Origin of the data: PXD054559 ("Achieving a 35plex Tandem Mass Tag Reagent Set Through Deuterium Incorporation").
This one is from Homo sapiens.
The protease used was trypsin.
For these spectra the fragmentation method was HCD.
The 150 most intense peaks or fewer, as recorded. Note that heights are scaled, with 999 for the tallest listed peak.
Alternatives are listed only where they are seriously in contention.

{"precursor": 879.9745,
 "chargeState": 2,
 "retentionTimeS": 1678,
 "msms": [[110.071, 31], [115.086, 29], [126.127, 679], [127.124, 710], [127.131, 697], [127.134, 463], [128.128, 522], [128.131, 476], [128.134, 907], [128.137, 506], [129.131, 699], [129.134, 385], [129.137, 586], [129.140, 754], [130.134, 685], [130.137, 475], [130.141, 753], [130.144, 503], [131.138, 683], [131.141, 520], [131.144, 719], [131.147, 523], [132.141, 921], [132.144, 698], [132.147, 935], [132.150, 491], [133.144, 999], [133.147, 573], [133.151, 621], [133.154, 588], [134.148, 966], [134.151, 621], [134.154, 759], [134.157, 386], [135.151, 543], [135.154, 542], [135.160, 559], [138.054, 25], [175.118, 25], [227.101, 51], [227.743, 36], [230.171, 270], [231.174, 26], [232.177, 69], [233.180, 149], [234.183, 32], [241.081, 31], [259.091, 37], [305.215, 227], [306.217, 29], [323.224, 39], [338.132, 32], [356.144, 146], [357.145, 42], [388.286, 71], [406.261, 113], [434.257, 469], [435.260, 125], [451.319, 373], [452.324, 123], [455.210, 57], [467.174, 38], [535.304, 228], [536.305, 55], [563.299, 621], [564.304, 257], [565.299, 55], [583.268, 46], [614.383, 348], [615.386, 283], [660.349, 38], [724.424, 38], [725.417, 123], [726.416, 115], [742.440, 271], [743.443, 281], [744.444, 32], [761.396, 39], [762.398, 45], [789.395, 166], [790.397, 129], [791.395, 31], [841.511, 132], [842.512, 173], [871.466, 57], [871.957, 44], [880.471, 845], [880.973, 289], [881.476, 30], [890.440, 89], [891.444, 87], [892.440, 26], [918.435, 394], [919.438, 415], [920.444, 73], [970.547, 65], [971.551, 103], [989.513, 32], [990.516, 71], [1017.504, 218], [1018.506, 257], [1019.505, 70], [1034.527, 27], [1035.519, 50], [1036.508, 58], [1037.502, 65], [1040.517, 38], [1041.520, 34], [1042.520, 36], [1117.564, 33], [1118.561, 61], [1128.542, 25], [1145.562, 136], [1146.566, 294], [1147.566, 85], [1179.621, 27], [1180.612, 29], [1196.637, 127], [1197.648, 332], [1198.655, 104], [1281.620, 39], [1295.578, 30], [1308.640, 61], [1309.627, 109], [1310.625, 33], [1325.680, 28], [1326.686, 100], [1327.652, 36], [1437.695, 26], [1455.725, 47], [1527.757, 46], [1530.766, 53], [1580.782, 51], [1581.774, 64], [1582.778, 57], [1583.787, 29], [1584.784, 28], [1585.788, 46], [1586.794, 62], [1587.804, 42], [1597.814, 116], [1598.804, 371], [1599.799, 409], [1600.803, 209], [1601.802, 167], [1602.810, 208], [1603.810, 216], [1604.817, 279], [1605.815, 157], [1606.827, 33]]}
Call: (tmtpro)-EEPEEVQYK(tmtpro) [very high, 99%]
Modified residues: a TMTpro tag on the N-terminus and a TMTpro tag on K9 | Mass error: +0.7 ppm | Share of listed intensity explained: 80% | Cleavages seen: 8 of 8 | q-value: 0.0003 | Protein: Focadhesin (FOCAD, Q5VW36) | Protein positions: 921-929 | Species: Homo sapiens | Observed mass: 1757.934 Da | Residues the ladder does not order: none
Peak annotations: y1 = 451.319 | y2 = 614.383 | y3 = 742.440 | y4 = 841.511 | y5 = 970.547 | y7 = 1196.637 | y8 = 1325.680 | b1 = 434.257 | b2 = 563.299 | b3 = 660.349 | b4 = 789.395 | b5 = 918.435 | b6 = 1017.504 | b7 = 1145.562 | y3-NH3 = 725.417 | y7-NH3 = 1179.621 | b7-NH3 = 1128.542 | a1 = 406.261 | a2 = 535.304 | a4 = 761.396 | a5 = 890.440 | a6 = 989.513 | a7 = 1117.564 | p-NH3 2+ = 871.466 | internal EPE-H2O = 338.132 | internal EPE = 356.144 | internal PEEV = 455.210 | internal PEEVQ = 583.268 | cleaved tag = 305.215 | reporter = 126.127 | reporter = 127.124 | reporter = 127.131 | reporter = 127.134 | reporter = 128.128 | reporter = 128.131 | reporter = 128.134 | reporter = 128.137 | reporter = 129.131 | reporter = 129.134 | reporter = 129.137 | reporter = 129.140 | reporter = 130.134 | reporter = 130.137 | reporter = 130.141 | reporter = 130.144 | reporter = 131.138 | reporter = 131.141 | reporter = 131.144 | reporter = 131.147 | reporter = 132.141 | reporter = 132.144 | reporter = 132.147 | reporter = 132.150 | reporter = 133.144 | reporter = 133.147 | reporter = 133.151 | reporter = 133.154 | reporter = 134.148 | reporter = 134.151 | reporter = 134.154 | reporter = 134.157 | reporter = 135.151 | reporter = 135.154 | reporter = 135.160 | cleaved tag M+1 = 306.217 | internal EPE M+1 = 357.145 | b1 M+1 = 435.260 | y1 M+1 = 452.324 | a2 M+1 = 536.305 | b2 M+1 = 564.304 | y2 M+1 = 615.386 | y3-NH3 M+1 = 726.416 | b4 M+1 = 790.397 | b4 M+2 = 791.395 | a5 M+1 = 891.444 | a5 M+2 = 892.440 | b5 M+1 = 919.438 | b5 M+2 = 920.444 | b6 M+1 = 1018.506 | b6 M+2 = 1019.505